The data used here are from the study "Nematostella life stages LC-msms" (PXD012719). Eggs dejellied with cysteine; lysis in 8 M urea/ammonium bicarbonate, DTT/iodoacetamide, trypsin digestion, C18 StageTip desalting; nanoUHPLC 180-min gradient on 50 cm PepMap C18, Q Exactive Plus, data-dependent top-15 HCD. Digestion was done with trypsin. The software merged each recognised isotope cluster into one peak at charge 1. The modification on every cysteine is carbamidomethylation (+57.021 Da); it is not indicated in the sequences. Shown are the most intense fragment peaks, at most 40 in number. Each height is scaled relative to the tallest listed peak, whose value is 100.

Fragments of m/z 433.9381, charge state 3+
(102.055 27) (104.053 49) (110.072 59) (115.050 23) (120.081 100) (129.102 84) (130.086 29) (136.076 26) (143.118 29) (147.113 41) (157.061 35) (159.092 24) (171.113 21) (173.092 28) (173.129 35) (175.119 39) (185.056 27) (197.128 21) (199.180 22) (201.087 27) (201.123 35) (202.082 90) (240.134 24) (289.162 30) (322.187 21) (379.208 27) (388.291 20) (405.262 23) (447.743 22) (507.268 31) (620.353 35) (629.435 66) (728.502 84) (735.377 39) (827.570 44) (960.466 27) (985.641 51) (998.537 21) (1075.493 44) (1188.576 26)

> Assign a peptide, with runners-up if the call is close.
* SNLGTVVLQLKK (0.99)

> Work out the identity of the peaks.
129.102 (y1-H2O), 130.086 (y1-NH3), 147.113 (y1), 185.056 (b2-NH3), 202.082 (b2), 388.291 (y3), 629.435 (y5), 728.502 (y6), 827.570 (y7), 985.641 (y9)

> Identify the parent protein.
RNA helicase (NEMVEDRAFT_v1g132292, A7SUG0), residues 272 to 283; it is shared, with other genes numbering 1.

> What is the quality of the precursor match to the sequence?
That is an error of +0.2 ppm, since the calculated m/z is 433.9380.

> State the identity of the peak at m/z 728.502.
At m/z 728.502: y6, corresponding to the last 6 residues (VLQLKK), charge 1+.